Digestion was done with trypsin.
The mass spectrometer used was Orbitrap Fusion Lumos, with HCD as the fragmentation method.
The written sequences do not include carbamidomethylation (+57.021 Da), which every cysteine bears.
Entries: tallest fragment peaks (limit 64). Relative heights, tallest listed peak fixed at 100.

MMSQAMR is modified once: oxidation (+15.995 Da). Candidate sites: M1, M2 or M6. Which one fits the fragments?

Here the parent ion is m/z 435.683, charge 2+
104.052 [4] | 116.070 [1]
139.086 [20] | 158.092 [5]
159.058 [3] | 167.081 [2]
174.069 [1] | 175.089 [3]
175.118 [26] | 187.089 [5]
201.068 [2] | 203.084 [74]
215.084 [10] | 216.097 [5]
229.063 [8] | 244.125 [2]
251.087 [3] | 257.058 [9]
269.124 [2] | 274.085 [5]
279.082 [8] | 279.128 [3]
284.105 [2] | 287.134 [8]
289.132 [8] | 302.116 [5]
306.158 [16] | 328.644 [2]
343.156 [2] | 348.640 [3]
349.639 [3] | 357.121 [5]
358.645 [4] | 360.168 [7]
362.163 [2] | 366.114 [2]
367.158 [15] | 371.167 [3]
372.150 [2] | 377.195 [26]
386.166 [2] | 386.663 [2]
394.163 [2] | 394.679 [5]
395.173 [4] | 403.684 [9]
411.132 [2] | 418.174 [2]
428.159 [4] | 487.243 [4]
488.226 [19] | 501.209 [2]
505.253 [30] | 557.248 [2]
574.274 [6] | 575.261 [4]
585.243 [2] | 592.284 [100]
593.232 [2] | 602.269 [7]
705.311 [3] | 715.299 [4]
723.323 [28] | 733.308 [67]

Localized to M1: M[+15.9949]MSQAMR. The evidence from y6^2+ at 362.163 and y6 at 723.323 fits M1 and not M2. The observation of y4 at 505.253, y5 at 592.284 and y6 at 723.323 is consistent with M1 and inconsistent with M6.

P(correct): 0.99
Fragment annotation: 104.052 imm. M | 158.092 y1-NH3 | 175.089 int(AM-CO) | 175.118 y1 | 203.084 int(AM) | 215.084 b2-CH4SO | 216.097 int(SQ) | 251.087 a2 | 269.124 int(SQA-H2O) | 279.082 b2 | 287.134 int(SQA) | 289.132 y2-NH3 | 302.116 b3-CH4SO | 306.158 y2 | 360.168 y3-NH3 | 362.163 y6^2+ | 366.114 b3 | 377.195 y3 | 403.684 parent-CH4SO^2+ | 418.174 int(MSQA) | 487.243 y4-H2O | 488.226 y4-NH3 | 501.209 b5-CH4SO | 505.253 y4 | 574.274 y5-H2O | 575.261 y5-NH3 | 592.284 y5 | 705.311 y6-H2O | 723.323 y6